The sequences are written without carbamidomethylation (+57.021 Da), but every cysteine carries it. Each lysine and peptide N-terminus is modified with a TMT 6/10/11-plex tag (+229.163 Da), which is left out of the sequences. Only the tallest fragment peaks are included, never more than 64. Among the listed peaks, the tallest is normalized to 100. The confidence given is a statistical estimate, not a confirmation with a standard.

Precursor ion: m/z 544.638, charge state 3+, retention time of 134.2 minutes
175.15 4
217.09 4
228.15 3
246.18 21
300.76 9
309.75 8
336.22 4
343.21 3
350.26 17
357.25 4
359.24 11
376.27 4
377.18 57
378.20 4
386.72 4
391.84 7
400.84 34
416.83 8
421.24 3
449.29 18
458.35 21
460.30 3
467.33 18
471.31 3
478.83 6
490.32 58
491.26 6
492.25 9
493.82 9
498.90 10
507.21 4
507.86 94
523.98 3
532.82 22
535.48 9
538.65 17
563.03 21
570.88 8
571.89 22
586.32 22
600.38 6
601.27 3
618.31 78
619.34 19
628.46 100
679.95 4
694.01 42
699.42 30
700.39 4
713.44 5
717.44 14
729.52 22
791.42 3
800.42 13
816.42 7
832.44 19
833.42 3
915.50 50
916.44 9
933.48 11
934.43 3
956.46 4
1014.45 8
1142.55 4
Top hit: LQDLTDVQIMAR
ID confidence: near certain, 99%
Chemical formula: C67[13C]4H123N18[15N]O22S; Monoisotopic mass: 1630.8915 Da; Bond coverage: 11 of 11; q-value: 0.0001; Protein's organism: Homo sapiens; Order taken from the database: none
Identified fragments:
175.15: y_1
246.18: y_2
377.18: y_3
490.32: y_4
618.31: y_5
309.75: y_5 2+
717.44: y_6
359.24: y_6 2+
832.44: y_7
416.83: y_7 2+
933.48: y_8
467.33: y_8 2+
523.98: y_9 2+
343.21: b_1
471.31: b_2
586.32: b_3
699.42: b_4
800.42: b_5
400.84: b_5 2+
915.50: b_6
1014.45: b_7
507.86: b_7 2+
1142.55: b_8
571.89: b_8 2+
628.46: b_9 2+
694.01: b_10 2+
729.52: b_11 2+
228.15: y_2-H2O
600.38: y_5-H2O
449.29: b_6-H2O 2+
498.90: b_7-H2O 2+
563.03: b_8-H2O 2+
350.26: b_4 2+ or y_6-H2O 2+
458.35: b_6 2+ or y_8-H2O 2+
538.65: precursor-H2O 3+
378.20: y_3 iso1
491.26: y_4 iso1
619.34: y_5 iso1
833.42: y_7 iso1
916.44: b_6 iso1
934.43: y_8 iso1

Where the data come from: Sample from Homo sapiens. Sample conditions: run type: fraction series; strain: Jurkat; material: cells; health: T-cell acute lymphoblastic leukemia cell line; time: 4 hours; tmt channels: vehicle (DMSO) x3, ALV1 1 µM, ALV2 1 µM; fraction: 3. For digestion, trypsin was used. Mass spectrometer Orbitrap Fusion Lumos, fragmentation CID. Fragment masses are of low resolution, good to about 0.5 m/z.